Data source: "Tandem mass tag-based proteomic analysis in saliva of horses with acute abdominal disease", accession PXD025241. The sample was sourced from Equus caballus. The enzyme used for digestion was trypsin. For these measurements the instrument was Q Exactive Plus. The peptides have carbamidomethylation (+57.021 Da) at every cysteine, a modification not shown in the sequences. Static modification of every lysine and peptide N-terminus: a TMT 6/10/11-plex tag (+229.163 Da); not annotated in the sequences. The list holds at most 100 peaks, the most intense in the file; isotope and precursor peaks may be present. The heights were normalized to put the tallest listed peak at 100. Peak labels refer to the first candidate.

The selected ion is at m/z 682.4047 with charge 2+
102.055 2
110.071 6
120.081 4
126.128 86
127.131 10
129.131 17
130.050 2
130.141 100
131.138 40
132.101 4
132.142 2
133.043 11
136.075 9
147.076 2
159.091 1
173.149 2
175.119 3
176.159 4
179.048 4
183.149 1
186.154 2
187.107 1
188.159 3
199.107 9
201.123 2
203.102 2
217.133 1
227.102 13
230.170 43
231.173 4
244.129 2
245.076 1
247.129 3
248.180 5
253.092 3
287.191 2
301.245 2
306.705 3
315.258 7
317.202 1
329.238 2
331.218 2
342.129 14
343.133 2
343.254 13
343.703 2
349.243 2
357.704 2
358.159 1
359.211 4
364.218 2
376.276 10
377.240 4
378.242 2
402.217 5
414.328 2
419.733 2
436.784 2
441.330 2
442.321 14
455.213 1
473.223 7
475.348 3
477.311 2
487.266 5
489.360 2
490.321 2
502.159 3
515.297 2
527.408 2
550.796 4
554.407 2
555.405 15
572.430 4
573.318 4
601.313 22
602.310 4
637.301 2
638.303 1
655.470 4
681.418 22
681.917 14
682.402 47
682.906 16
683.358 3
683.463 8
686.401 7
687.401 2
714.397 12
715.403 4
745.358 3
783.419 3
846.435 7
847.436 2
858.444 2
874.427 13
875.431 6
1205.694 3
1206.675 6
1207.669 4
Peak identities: 126.128 -> reporter ion | 127.131 -> reporter ion | 129.131 -> reporter ion | 130.141 -> reporter ion | 131.138 -> reporter ion | 132.142 -> reporter ion isotope | 230.170 -> cleaved tag | 231.173 -> cleaved tag isotope | 287.191 -> b1+ | 376.276 -> y1+ | 402.217 -> b2+ | 489.360 -> y2+ | 515.297 -> b3+ | 682.402 -> prec++ | 682.906 -> prec++ isotope
Best hit: GDIMGTALK (favoured)